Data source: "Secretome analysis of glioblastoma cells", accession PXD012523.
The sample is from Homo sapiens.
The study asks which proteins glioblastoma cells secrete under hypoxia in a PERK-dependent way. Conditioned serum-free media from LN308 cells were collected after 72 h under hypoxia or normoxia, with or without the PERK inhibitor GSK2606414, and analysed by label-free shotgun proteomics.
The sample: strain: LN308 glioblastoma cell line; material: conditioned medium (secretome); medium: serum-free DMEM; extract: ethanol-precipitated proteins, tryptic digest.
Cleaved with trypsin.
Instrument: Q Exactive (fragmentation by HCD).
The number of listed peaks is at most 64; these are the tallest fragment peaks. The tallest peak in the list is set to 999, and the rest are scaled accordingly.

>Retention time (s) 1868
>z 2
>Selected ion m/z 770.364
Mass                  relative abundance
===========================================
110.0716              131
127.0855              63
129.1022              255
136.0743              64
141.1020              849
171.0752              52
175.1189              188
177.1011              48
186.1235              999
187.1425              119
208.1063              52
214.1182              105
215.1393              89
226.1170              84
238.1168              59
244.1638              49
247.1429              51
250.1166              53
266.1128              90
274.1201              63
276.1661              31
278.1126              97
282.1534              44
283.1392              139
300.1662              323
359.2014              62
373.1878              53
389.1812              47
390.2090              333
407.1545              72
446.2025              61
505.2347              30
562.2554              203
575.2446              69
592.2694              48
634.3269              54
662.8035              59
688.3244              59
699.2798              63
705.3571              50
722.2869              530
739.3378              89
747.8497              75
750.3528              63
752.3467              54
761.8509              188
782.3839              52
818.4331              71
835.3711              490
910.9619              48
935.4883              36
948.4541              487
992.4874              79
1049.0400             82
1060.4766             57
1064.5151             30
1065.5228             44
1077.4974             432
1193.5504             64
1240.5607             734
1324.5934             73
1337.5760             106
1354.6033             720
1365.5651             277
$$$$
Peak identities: 175.12 y1 +R, 276.17 y2 +T, 390.21 y3 +N, 505.23 y4 +D, 562.26 y5 +G, 722.29 y6 +C[+57.0215], 835.37 y7 +L, 948.45 y8 +L, 1077.50 y9 +E, 1240.56 y10 +Y, 1354.60 y11 +N, 186.12 b1 +[+57.0215]-K, 300.17 b2 +N, 592.27 b4 +YE, 705.36 b5 +L, 818.43 b6 +L, 1060.48 y9-NH3, 1337.58 y11-NH3, 282.15 b2-H2O, 283.14 b2-NH3, 446.20 b3-NH3, 575.24 b4-NH3, 688.32 b5-NH3, 761.85 parent-NH3 2+, 250.12 internal NY-CO, 274.12 internal LC[+57.0215], 278.11 internal NY, 407.15 internal NYE, 136.07 immonium Y
Possible identities: {"[+57.0215]-KNYELLC[+57.0215]GDNTR": "85%"}
Modifications: carbamidomethylation on the N-terminus and carbamidomethylation on C7; Calculated mass: 1538.7147 Da; Matched intensity: 66%; From protein: Serotransferrin (TF, Q29443); Position in protein: 244-255; Order taken from the database: none